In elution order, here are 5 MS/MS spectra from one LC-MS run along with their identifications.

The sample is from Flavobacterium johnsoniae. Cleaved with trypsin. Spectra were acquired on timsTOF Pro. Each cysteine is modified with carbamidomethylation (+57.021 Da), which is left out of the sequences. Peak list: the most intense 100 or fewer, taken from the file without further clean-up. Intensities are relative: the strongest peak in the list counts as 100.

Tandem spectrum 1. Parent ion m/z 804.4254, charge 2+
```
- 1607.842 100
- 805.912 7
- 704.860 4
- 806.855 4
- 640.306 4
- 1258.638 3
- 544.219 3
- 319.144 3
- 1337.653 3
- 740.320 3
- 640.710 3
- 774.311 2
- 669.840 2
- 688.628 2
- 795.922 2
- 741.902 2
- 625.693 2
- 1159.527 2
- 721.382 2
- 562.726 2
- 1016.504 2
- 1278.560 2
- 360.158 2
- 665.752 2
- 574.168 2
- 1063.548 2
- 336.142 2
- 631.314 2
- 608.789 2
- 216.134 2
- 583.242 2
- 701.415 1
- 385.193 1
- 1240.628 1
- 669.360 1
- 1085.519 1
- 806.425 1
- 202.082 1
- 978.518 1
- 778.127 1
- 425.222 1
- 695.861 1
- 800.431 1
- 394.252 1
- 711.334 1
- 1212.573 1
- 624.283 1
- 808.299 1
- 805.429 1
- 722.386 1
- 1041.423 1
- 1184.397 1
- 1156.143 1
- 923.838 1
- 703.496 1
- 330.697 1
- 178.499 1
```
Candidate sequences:
* KAAPFDGLSTSGSITR (confidence 0.90)
Bond coverage: 6 of 15
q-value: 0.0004
Organism: Flavobacterium johnsoniae
Annotated peaks:
695.861,y14-H2O++
704.860,y14++
721.382,y7
722.386,y7 M+1
795.922,precursor-NH3++
800.431,b8
978.518,y10
1240.628,y12
1337.653,y13
1607.842,precursor

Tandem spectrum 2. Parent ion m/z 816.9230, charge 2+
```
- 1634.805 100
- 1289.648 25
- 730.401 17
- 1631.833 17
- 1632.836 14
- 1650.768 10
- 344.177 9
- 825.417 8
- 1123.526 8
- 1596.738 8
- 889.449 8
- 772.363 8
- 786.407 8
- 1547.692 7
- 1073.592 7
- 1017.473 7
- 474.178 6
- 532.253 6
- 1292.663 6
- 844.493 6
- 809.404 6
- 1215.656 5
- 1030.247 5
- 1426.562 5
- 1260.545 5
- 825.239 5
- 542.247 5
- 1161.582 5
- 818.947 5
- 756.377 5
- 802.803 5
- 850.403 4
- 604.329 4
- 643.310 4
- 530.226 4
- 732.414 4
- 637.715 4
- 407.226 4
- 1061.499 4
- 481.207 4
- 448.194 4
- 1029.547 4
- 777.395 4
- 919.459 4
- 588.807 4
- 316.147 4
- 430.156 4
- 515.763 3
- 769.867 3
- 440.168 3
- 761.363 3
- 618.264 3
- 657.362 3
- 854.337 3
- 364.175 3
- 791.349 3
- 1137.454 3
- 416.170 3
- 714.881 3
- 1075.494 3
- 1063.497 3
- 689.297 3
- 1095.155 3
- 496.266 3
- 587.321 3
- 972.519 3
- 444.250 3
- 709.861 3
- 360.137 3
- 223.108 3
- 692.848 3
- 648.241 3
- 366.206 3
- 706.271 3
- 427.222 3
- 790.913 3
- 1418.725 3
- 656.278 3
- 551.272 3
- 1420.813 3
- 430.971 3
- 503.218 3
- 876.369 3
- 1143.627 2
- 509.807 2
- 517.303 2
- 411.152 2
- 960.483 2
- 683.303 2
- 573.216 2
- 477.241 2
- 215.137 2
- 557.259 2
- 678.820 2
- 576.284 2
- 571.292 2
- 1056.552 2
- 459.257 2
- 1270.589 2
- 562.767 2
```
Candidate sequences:
* TIESETELNQDLKL (confidence 0.99)
Bond coverage: 7 of 13
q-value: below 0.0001
Organism: Flavobacterium johnsoniae
Annotated peaks:
215.137,b2
344.177,b3
542.247,b5-H2O
709.861,y12++
730.401,y6
972.519,y8
1017.473,b9
1056.552,y9-NH3
1073.592,y9
1260.545,b11
1289.648,y11
1418.725,y12

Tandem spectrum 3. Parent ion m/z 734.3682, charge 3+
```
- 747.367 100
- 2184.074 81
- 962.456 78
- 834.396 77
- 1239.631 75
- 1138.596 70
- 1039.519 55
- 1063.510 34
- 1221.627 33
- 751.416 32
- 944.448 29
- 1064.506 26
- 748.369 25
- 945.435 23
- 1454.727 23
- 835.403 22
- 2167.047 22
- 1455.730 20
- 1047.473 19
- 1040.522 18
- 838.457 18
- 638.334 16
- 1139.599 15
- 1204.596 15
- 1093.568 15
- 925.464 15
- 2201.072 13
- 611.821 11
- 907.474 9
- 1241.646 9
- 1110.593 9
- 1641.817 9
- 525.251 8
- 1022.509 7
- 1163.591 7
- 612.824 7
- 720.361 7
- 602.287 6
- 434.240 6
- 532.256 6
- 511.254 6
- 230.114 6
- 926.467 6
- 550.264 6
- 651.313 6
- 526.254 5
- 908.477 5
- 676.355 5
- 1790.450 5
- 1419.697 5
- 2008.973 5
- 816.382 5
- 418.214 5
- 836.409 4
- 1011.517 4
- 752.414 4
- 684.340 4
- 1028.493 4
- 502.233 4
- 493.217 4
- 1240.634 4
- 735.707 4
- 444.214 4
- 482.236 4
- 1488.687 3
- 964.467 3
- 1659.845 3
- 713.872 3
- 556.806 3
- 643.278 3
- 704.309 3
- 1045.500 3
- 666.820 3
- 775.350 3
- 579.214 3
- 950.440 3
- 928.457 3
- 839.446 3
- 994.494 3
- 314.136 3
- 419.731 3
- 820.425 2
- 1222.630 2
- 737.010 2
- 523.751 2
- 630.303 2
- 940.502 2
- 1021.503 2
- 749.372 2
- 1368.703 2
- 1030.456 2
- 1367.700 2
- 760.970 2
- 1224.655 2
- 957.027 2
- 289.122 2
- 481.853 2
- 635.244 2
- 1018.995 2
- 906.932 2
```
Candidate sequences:
* (pyro)-QYIHLLSSNVTQSPTDTWK (confidence 0.99)
Bond coverage: 12 of 18
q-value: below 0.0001
Organism: Flavobacterium johnsoniae
Annotated peaks:
230.114,int(TQ)
314.136,int(PTD)
419.731,b7++
434.240,y3
511.254,b9-H2O++
523.751,y9-NH3++
525.251,b4
526.254,b4 M+1
532.256,y9++
611.821,b11-NH3++
630.303,y11-NH3++
638.334,b5
684.340,b12++
747.367,y6
748.369,y6 M+1
749.372,y6 M+2
751.416,b6
752.414,b6 M+1
816.382,y7-H2O
820.425,b7-H2O
834.396,y7
835.403,y7 M+1
836.409,y7 M+2
838.457,b7
907.474,y16++
925.464,b8
926.467,b8 M+1
944.448,y8-H2O
945.435,y8-NH3
962.456,y8
1018.995,b18-H2O++
1021.503,b9-H2O
1022.509,b9-NH3
1039.519,b9
1040.522,b9 M+1
1045.500,y9-H2O
1063.510,y9
1064.506,y9 M+1
1110.593,a10
1138.596,b10
1139.599,b10 M+1
1221.627,b11-H2O
1222.630,b11-H2O M+1
1239.631,b11
1240.634,b11 M+1
1367.700,b12
1368.703,b12 M+1
1454.727,b13
1455.730,b13 M+1
1659.845,y15-NH3

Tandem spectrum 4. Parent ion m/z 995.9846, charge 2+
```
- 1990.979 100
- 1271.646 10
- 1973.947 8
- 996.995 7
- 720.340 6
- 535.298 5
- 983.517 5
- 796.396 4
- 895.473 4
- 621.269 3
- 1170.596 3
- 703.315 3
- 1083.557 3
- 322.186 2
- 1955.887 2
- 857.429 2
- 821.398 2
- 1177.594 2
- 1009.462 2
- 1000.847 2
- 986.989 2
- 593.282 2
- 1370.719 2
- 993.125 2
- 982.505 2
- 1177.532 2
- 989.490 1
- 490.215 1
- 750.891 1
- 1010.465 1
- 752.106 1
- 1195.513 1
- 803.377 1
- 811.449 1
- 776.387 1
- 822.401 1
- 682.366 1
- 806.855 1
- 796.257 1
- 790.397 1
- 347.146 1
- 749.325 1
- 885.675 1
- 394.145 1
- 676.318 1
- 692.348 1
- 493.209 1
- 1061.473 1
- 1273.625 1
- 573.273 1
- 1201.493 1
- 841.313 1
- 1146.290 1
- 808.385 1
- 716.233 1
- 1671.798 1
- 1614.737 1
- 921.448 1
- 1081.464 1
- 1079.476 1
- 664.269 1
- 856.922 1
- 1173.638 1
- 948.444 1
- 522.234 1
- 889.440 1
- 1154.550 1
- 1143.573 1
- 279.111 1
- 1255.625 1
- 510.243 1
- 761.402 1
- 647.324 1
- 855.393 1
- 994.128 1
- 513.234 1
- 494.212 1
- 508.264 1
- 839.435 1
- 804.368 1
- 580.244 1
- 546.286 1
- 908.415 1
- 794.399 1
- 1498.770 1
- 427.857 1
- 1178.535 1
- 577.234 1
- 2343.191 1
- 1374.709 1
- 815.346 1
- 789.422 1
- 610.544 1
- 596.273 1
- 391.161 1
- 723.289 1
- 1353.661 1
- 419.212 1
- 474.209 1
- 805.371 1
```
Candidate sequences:
* FMVDQVTSTSVNFNVFR (confidence 0.99)
Bond coverage: 12 of 16
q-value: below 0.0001
Organism: Flavobacterium johnsoniae
Annotated peaks:
279.111,b2
322.186,y2
493.209,b4
494.212,b4 M+1
535.298,y4
621.269,b5
682.366,y5
703.315,b6-NH3
720.340,b6
796.396,y6
803.377,b7-H2O
804.368,b7-NH3
805.371,b7-NH3 M+1
821.398,b7
822.401,b7 M+1
856.922,y15++
895.473,y7
908.415,b8
982.505,y8
986.989,precursor-H2O++
1009.462,b9
1010.465,b9 M+1
1079.476,b10-NH3
1083.557,y9
1170.596,y10
1177.532,b11-H2O
1178.535,b11-H2O M+1
1271.646,y11
1353.661,y12-NH3
1370.719,y12
1498.770,y13
1990.979,precursor

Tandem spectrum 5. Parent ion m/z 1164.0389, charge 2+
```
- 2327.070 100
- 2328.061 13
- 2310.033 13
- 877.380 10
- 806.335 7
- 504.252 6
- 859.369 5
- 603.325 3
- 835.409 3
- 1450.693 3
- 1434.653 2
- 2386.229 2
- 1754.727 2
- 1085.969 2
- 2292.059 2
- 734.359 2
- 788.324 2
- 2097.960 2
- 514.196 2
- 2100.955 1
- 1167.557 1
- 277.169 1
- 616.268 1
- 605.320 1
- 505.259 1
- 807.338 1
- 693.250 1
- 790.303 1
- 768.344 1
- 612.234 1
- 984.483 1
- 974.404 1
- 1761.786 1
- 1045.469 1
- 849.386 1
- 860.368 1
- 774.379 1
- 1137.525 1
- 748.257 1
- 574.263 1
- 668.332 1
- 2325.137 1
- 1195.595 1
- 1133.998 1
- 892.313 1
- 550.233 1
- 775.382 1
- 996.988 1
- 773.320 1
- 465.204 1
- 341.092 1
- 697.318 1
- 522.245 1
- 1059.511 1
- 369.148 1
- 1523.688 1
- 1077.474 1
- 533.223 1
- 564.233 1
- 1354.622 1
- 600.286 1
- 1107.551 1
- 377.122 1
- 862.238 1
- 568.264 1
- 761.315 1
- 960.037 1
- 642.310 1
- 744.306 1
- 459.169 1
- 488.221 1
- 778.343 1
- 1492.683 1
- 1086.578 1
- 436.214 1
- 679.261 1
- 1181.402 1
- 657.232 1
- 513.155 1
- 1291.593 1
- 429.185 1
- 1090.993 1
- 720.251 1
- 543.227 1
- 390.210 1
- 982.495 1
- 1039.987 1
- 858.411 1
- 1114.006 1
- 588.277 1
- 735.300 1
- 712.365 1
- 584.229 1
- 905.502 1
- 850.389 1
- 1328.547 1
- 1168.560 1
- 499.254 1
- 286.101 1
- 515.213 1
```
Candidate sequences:
* SAASSECLAPANWFTMVNNTR (confidence 0.90)
Bond coverage: 11 of 20
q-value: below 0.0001
Organism: Flavobacterium johnsoniae
Annotated peaks:
390.210,y3
504.252,y4
505.259,y4 M+1
515.213,b6-H2O
533.223,b6
603.325,y5
693.250,b7
734.359,y6
778.343,a8
788.324,b8-H2O
806.335,b8
807.338,b8 M+1
835.409,y7
859.369,b9-H2O
860.368,b9-H2O M+1
877.380,b9
1045.469,b11
1328.547,b13-NH3
1450.693,y12
2097.960,y18